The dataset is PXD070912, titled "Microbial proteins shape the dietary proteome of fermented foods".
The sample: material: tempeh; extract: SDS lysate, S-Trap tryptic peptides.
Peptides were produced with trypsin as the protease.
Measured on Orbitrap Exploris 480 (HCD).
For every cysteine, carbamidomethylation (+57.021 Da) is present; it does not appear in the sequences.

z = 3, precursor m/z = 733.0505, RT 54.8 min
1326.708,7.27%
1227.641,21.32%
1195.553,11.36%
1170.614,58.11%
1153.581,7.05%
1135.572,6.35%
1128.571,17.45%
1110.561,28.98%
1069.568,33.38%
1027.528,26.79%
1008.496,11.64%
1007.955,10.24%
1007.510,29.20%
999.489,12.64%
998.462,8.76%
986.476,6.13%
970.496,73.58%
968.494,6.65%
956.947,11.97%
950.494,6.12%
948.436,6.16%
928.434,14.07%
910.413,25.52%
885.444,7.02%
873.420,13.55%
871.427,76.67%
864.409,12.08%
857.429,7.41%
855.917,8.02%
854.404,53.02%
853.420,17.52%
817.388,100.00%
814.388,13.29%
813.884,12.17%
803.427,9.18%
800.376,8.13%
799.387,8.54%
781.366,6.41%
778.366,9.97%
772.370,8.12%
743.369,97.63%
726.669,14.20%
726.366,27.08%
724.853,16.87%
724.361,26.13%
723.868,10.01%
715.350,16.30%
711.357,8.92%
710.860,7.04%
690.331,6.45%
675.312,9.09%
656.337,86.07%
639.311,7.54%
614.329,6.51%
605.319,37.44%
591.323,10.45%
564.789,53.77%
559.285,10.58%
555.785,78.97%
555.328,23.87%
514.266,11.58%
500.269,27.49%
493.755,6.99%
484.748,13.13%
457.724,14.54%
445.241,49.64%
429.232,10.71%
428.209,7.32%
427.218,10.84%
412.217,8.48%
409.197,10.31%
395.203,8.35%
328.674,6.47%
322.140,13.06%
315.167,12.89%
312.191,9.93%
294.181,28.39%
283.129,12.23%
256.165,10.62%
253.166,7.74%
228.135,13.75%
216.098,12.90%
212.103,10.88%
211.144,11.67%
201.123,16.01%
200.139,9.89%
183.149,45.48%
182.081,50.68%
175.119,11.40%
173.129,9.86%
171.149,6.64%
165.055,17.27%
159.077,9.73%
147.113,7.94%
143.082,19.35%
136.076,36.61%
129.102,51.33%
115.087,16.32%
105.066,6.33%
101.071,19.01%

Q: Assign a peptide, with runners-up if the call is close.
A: AALGKDTCPITVVQSPNPNSK (99%)

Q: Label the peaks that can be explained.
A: 817.388 (b8), 743.369 (y7), 656.337 (y6), 555.785 (b11-18^2), 871.427 (y8), 970.496 (y9), 1170.614 (y11), 564.789 (b11^2), 854.404 (y8-17), 129.102 (y1-18), 445.241 (y4), 183.149 (internal PI-28), 605.319 (b12-18^2), 1069.568 (y10), 1110.561 (b11-18), 294.181 (internal PIT-18), 1027.528 (b10), 1227.641 (b12), 143.082 (b2), 101.071 (immonium Q), 853.420 (y8-18), 1128.571 (b11), 115.087 (a2), 201.123 (internal TV), 457.724 (b9^2), 228.135 (internal VQ), 216.098 (internal QS), 315.167 (internal VQS), 211.144 (internal PI), 514.266 (b10^2), 212.103 (internal PN), 256.165 (b3), 559.285 (y5), 409.197 (b8^2), 312.191 (internal PIT), 200.139 (internal VQ-28), 173.129 (internal TV-28), 412.217 (internal VQSP), 147.113 (y1), 639.311 (y6-17), 1326.708 (b13), 1153.581 (y11-17), 614.329 (b12^2), 328.674 (y6^2)